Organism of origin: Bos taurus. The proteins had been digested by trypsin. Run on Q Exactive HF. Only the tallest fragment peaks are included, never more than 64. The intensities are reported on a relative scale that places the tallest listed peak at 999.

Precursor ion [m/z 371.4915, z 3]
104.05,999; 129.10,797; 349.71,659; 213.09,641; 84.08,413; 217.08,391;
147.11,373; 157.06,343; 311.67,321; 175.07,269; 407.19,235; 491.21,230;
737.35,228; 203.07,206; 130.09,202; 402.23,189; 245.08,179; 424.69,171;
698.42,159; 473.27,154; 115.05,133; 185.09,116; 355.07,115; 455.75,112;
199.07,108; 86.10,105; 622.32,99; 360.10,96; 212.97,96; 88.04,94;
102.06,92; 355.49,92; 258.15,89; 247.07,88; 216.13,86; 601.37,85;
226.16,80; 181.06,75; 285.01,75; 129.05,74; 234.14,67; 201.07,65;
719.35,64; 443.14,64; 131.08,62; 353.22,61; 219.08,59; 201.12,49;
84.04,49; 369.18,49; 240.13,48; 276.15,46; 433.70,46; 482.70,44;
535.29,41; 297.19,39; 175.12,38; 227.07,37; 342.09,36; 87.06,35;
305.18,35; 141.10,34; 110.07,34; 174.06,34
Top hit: MDEDSKMEK
Confidence: near certain
Chemical formula: C43H73N11O19S2
Bond coverage: 8 of 8
Protein: Short/branched chain specific acyl-CoA dehydrogenase, mitochondrial (ACADSB, Q5EAD4)
Organism: Bos taurus
Residues the ladder does not order: none
Identified fragments: 84.04 [E-H2O immonium], 84.08 [K-NH3 immonium], 88.04 [D immonium], 102.06 [E immonium], 104.05 [M immonium], 129.10 [y1-H2O], 130.09 [y1-NH3], 147.11 [y1], 219.08 [a2], 247.07 [b2], 258.15 [y2-H2O], 276.15 [y2], 311.67 [y5^2+], 342.09 [internal-DED-H2O], 360.10 [internal-DED], 369.18 [y6^2+], 407.19 [y3], 424.69 [y7-H2O^2+], 433.70 [y7^2+], 482.70 [y8-NH3^2+], 491.21 [y8^2+], 535.29 [y4], 622.32 [y5], 737.35 [y6]
Likely interfering peptide: SDPDPKAPASK, 3+, precursor 371.52. Ions: 203.07 [b2], 234.14 [y2], 305.18 [y3], 402.23 [y4], 473.27 [y5], 698.42 [y7]